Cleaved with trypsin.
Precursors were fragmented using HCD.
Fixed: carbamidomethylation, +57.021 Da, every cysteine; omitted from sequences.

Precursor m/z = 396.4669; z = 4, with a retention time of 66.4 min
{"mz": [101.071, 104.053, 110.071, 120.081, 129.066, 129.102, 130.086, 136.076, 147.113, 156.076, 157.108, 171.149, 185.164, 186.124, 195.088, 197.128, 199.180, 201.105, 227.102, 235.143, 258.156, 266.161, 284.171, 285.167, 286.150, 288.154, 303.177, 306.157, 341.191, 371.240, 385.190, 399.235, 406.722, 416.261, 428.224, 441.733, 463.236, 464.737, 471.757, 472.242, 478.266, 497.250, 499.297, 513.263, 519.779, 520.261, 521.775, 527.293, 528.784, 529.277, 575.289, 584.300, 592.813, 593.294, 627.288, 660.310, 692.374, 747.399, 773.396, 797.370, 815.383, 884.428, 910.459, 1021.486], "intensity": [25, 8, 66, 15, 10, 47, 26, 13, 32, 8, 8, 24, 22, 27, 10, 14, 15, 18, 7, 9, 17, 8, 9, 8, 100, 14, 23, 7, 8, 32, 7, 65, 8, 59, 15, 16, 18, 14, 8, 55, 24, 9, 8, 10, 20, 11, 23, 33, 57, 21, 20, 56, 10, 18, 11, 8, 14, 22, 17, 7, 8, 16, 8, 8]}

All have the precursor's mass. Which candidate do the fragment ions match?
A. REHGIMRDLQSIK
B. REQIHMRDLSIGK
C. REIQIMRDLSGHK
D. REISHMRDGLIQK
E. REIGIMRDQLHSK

C (REIQIMRDLSGHK). Match counts for b and y ions: 2 for A, 4 for B, 12 for C, 5 for D and 4 for E.

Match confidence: 99%
Ions assigned:
imm(Q): 101.071
imm(M): 104.053
imm(H): 110.071
y_1-18: 129.102
y_1-17: 130.086
y_1: 147.113
internal-GH: 195.088
a_2: 258.156
y_2-18: 266.161
y_2: 284.171
b_2: 286.150
y_3: 341.191
a_3: 371.240
b_3: 399.235
y_7^2: 406.722
y_4: 428.224
y_8-18^2: 463.236
y_8^2: 472.242
a_4: 499.297
b_8-17^2: 513.263
y_9-18^2: 519.779
b_8^2: 521.775
b_4: 527.293
y_9^2: 528.784
y_10-17^2: 584.300
y_10^2: 592.813